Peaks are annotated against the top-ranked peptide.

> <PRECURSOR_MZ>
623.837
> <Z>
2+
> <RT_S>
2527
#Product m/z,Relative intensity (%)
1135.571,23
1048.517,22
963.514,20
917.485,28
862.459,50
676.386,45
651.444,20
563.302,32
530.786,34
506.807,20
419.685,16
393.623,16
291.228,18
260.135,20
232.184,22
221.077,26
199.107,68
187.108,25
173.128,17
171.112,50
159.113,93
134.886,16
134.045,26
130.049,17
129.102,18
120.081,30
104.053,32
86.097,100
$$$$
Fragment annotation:
* 134.045 = y1 +D
* 221.077 = y2 +S
* 563.302 = y5 +KLT
* 676.386 = y6 +L
* 862.459 = y7 +W
* 963.514 = y8 +T
* 530.786 = y9++ +P
* 187.108 = b2 +SV
* 159.113 = a2
* 171.112 = int. PT-CO
* 199.107 = int. PT
* 86.097 = imm L/I
Peptide matches:
#1 SVPTWLKLTSD 0.99
Formula: C57H91N13O18
Explained intensity: 63%
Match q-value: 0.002
Observed mass: 1245.659 Da
Order not fixed by the main ion series: S1-V2, K7-T9

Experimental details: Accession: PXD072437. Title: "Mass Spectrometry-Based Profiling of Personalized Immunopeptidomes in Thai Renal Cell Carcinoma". The sample was prepared from Homo sapiens. Sample conditions: material: kidney tumour tissue; clinical group: renal cell carcinoma; extract: HLA class I immunopeptides (W6/32 immunoprecipitation); fraction: 6. A protease was not used on the sample before the peptides were measured. Source instrument: Q Exactive HF.